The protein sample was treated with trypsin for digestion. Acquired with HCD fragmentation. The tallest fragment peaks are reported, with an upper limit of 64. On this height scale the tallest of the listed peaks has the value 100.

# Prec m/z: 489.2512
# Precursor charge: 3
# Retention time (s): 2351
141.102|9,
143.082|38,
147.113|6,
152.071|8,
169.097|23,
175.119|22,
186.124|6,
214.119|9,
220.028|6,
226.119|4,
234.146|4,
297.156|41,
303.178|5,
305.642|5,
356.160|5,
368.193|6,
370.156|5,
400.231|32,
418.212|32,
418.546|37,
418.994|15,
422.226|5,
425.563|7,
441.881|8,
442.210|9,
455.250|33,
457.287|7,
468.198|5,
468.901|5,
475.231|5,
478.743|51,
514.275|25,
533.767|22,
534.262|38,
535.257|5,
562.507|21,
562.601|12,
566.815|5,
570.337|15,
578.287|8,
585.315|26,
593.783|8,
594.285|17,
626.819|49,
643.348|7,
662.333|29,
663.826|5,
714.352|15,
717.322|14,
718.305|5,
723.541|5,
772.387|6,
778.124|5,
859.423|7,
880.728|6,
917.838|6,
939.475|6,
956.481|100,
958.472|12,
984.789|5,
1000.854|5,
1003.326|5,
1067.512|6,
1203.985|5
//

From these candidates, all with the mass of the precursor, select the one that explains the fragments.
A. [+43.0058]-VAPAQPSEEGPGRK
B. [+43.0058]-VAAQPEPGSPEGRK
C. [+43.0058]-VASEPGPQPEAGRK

Option A, [+43.0058]-VAPAQPSEEGPGRK. Matching the b and y ions to the spectrum gives 12 for A, 7 for B and 5 for C.

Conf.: 0.99
What each peak is:
internal-AP-CO	141.102
b1	143.082
y1	147.113
internal-AP	169.097
a2	186.124
b2	214.119
internal-QP	226.119
internal-PAQ	297.156
internal-APAQ	368.193
y12(3+)	418.212
y12(3+)+i	418.546
y4	457.287
y9(2+)	478.743
y10-H2O(2+)	533.767
y10-NH3(2+)	534.262
y11(2+)	578.287
y12(2+)	626.819
y6	643.348
y13(2+)	662.333
y7	772.387
y8	859.423
y9	956.481
y10-NH3	1067.512